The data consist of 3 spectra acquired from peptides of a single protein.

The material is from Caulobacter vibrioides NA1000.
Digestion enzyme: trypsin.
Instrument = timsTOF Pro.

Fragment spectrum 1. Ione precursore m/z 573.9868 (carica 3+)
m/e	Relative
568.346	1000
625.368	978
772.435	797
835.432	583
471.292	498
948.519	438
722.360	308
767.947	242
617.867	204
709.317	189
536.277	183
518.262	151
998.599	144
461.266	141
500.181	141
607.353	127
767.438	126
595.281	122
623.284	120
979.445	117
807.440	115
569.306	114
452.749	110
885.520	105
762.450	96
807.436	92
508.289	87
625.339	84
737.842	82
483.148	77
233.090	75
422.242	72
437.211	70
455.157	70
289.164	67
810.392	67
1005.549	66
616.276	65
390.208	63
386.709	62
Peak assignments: 471.292 (y5+) | 568.346 (y6+ +P) | 625.368 (y7+ +G) | 772.435 (y8+ +F) | 885.520 (y9+ +L) | 998.599 (y10+ +L) | 617.867 (y12++ +HV) | 767.438 (y15++ +ALD) | 623.284 (b6+) | 722.360 (b7+ +V) | 835.432 (b8+ +L) | 948.519 (b9+ +L) | 625.339 (b12++ +FGP) | 595.281 (a6+) | 807.436 (a8+) | 422.242 (int(PPGLG)) | 437.211 (int(ALDH))
Interpretation: GEALDHVLLFGPPGLGK (confidence 0.99)

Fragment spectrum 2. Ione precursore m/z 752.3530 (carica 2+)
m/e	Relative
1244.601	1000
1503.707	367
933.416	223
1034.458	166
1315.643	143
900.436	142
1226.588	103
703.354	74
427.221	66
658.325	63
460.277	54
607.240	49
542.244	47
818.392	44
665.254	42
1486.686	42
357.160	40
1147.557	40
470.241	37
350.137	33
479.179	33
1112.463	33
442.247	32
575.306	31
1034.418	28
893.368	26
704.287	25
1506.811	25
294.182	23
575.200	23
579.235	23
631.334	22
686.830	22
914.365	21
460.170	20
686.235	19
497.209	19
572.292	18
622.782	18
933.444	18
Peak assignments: 460.277 (y4+) | 575.306 (y5+ +D) | 703.354 (y7+ +GA) | 818.392 (y8+ +D) | 933.416 (y9+ +D) | 1034.458 (y10+ +T) | 1147.557 (y11+ +L) | 1244.601 (y12+ +P) | 1315.643 (y13+ +A) | 658.325 (y13++) | 686.830 (y14++ +G) | 357.160 (b4+) | 470.241 (b5+ +L) | 1226.588 (y12-H2O+) | 442.247 (a5+) | 1503.707 (precursor+) | 427.221 (int(PLTD)) | 542.244 (int(PLTDD))
Interpretation: MGAPLTDDGADEIAK (confidence 0.99)

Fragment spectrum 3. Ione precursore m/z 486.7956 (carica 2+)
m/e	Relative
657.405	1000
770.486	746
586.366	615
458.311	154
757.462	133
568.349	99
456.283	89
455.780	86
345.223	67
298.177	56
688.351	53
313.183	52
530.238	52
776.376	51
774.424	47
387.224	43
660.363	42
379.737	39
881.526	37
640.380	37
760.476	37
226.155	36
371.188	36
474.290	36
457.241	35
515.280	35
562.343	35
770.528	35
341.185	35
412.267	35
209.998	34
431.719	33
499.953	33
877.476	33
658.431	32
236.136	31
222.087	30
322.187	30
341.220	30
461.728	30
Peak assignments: 345.223 (y3+ +VAR) | 458.311 (y4+ +I) | 586.366 (y5+ +Q) | 657.405 (y6+ +A) | 770.486 (y7+ +L) | 387.224 (b4+) | 515.280 (b5+ +Q) | 640.380 (y6-NH3+) | 298.177 (b3-H2O+) | 341.220 (int(QIV))
Interpretation: TTLAQIVAR (confidence 0.99)

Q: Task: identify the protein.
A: Holliday junction branch migration complex subunit RuvB (ruvB, B8H454).

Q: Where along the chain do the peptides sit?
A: GEALDHVLLFGPPGLGK (50-66), TTLAQIVAR (67-75), MGAPLTDDGADEIAK (198-212).

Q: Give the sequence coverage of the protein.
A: Coverage by residue: 41 of 346 (12%).